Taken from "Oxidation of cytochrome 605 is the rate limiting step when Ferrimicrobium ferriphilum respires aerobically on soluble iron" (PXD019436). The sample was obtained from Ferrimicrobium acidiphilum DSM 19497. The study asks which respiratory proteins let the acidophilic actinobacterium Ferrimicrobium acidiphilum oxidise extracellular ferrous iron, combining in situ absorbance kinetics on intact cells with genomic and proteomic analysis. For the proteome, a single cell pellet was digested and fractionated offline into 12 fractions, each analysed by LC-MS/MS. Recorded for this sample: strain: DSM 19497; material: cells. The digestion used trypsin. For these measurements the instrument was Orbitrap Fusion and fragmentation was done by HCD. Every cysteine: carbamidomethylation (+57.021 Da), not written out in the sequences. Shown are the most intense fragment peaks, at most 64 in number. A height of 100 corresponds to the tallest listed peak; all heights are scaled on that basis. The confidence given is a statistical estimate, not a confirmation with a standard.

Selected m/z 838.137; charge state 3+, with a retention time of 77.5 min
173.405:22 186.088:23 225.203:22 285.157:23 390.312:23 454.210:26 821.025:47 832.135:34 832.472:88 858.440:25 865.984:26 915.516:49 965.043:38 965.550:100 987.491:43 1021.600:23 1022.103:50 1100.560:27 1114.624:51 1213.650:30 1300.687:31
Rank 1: QGVWLVVFIAVSLLETYFGSKR (0.99)
Mods: none
Formula: C121H186N28O30
Theoretical neutral mass: 2511.3890 Da
Bond coverage: 11 of 21
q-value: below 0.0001
Source protein: Aspartate-proton symporter (yveA2, A0A0D8FWT5)
Organism: Ferrimicrobium acidiphilum
Neutral mass: 2511.389 Da
Order not shown by the fragments: Q1-G2, F8-V11, T16-R22
What each peak is: 186.088 [b(2)+] | 285.157 [b(3)+] | 454.210 [b(4)-NH3+] | 832.135 [precursor-H2O+++] | 832.472 [precursor-NH3+++] | 858.440 [y(7)+] | 865.984 [y(15)++] | 915.516 [y(16)++] | 965.043 [y(17)++] | 987.491 [y(8)+] | 1021.600 [y(18)++] | 1022.103 [y(18)++ iso1] | 1100.560 [y(9)+] | 1114.624 [y(19)++] | 1213.650 [y(10)+] | 1300.687 [y(11)+]